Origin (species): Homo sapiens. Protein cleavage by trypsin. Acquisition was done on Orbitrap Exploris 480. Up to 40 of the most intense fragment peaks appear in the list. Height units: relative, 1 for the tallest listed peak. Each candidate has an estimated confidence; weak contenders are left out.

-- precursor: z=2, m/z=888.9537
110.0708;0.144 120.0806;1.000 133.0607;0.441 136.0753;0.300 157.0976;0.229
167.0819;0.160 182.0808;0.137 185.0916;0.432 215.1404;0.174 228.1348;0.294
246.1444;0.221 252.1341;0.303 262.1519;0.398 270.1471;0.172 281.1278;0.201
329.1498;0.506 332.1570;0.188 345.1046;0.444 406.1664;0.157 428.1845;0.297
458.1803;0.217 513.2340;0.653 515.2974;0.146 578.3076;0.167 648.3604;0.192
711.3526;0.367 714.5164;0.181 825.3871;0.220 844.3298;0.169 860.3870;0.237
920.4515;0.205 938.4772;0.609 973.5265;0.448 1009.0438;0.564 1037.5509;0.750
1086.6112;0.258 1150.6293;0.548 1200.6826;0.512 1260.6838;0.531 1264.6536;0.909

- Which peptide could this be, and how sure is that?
  1. EALM(ox)HLGGIVLNPSFY (confident)

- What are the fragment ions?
  182.0808  y1+
329.1498  y2+
513.2340  y4+
711.3526  b6+
825.3871  b8+
938.4772  b9+
1037.5509  b10+
1150.6293  b11+
157.0976  int(PS-CO)
167.0819  int(PS-H2O)
185.0916  int(PS)
228.1348  int(LN)
110.0708  immonium H
120.0806  immonium F
136.0753  immonium Y

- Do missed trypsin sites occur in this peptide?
  Zero missed sites.